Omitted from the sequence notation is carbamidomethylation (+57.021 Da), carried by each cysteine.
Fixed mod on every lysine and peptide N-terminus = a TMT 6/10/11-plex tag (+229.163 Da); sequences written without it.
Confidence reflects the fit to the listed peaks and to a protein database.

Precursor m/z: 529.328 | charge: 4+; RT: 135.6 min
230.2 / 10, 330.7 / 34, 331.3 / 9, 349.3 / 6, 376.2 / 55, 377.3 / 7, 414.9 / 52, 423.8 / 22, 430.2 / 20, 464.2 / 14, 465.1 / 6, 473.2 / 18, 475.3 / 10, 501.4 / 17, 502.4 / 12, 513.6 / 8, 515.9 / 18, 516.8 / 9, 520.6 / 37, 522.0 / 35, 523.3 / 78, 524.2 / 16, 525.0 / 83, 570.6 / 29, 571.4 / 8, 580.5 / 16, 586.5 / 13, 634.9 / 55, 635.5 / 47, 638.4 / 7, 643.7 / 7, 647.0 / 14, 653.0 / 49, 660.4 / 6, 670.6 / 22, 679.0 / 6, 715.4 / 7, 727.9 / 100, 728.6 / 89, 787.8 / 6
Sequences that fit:
* KIQVLVEADHFK (prob. 99%)
Mods: only the fixed ones; Bond coverage: 8 of 11; Order not shown by the fragments: K1-Q3, L5-V6
Peak identities: 376.2 -> y1 | 377.3 -> y1 13C | 414.9 -> b3^2+ | 423.8 -> y5^2+ or y9-H2O^3+ | 464.2 -> b4^2+ | 523.3 -> y2 | 524.2 -> y2 13C | 525.0 -> prec-H2O^4+ | 570.6 -> b6^2+ | 580.5 -> b11^3+ | 634.9 -> b7^2+ | 660.4 -> y3 | 670.6 -> b8^2+ | 727.9 -> b9^2+

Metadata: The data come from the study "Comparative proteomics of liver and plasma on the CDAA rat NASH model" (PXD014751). The sample derives from Rattus norvegicus. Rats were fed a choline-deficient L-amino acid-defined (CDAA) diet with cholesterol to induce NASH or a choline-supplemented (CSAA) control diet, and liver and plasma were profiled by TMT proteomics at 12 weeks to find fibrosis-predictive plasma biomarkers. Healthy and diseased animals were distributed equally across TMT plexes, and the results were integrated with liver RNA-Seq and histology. Recorded for this sample: strain: Han Wistar (RjHan:WI); time: 12 weeks on diet; diet: CDAA and CSAA animals mixed in one TMT plex. The protease used was trypsin. How were the spectra acquired? On Orbitrap Fusion Lumos, using CID. Fragment m/z values are accurate only to about 0.5.